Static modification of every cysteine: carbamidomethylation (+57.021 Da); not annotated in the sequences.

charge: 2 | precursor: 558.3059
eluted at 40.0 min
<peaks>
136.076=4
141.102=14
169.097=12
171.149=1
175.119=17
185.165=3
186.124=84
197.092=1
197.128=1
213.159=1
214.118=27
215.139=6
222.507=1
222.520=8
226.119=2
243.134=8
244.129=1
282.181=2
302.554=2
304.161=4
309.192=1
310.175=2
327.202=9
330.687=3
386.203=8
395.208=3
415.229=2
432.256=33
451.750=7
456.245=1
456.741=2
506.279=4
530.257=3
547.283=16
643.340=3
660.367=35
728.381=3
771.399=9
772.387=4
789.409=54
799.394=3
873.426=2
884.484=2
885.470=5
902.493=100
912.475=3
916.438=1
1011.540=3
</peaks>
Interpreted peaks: 175.119 y1; 185.165 VL-CO internal; 186.124 a2; 197.092 b2-NH3; 213.159 VL internal; 214.118 b2; 215.139 LE-CO internal; 243.134 LE internal; 244.129 DK internal; 304.161 y2; 309.192 b3-H2O; 310.175 b3-NH3; 327.202 b3; 330.687 y5++; 386.203 y6-H2O++; 395.208 y6++; 415.229 y3-NH3; 432.256 y3; 451.750 y7++; 456.245 b4; 530.257 y4-NH3; 547.283 y4; 643.340 y5-NH3; 660.367 y5; 771.399 y6-H2O; 772.387 y6-NH3; 789.409 y6; 884.484 y7-H2O; 885.470 y7-NH3; 902.493 y7
Top hit: NVLEIDKER
ID confidence: 0.99
Explained intensity: 87% | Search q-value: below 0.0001 | Protein: Cell elongation protein diminuto (KK1_021996, A0A151TMT0) | Protein positions: 116-124 | Species: Cajanus cajan | Precursor neutral mass: 1114.597 Da

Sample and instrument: Sampled organism(s): Cajanus cajan. Sample conditions: material: leaf. Proteolysis: trypsin. MS/MS acquired on Q Exactive HF.